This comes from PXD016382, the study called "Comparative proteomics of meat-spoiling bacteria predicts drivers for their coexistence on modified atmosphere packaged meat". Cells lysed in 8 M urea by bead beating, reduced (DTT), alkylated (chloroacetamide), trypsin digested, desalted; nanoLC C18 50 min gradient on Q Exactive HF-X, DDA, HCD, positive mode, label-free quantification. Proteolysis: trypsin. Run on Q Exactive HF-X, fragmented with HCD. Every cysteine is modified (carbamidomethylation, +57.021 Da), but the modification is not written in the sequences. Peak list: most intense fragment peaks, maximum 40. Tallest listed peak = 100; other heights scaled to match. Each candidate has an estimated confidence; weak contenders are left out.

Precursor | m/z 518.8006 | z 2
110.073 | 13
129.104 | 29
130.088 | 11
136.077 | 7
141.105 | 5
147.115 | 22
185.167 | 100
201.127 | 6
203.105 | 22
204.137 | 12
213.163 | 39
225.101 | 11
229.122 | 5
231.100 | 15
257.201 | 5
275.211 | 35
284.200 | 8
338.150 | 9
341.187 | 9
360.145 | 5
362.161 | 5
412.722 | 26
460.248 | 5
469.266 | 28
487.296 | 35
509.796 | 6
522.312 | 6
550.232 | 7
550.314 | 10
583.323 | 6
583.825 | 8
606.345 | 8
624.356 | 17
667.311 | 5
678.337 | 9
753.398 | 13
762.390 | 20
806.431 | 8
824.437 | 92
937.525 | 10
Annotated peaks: y1 at 147.115, y2 at 275.211, y4 at 487.296, y5 at 624.356, y6 at 753.398, y7 at 824.437, y7^2 at 412.722, y8 at 937.525, y8^2 at 469.266, b2 at 213.163, b3 at 284.200, b7 at 762.390, y1-18 at 129.104, y1-17 at 130.088, y2-18 at 257.201, y5-18 at 606.345, y7-18 at 806.431, a2 at 185.167, parent-18^2 at 509.796, int(AEH) at 338.150, int(PDK) at 341.187, immonium H at 110.073
Likeliest peptide: VIAEHPDKK
Confidence in the match: secure
Alternatives: none close
Formula: C46H77N13O14; Calculated monoisotopic mass: 1035.5713 Da; Precursor error: +14.8 ppm; Matched intensity: 78%; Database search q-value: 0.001; Protein match: 6-phosphogluconate dehydrogenase, decarboxylating (gndA, A0AAW9K7Q2); Taxon: Carnobacterium maltaromaticum; Residues the ladder does not order: P6-D7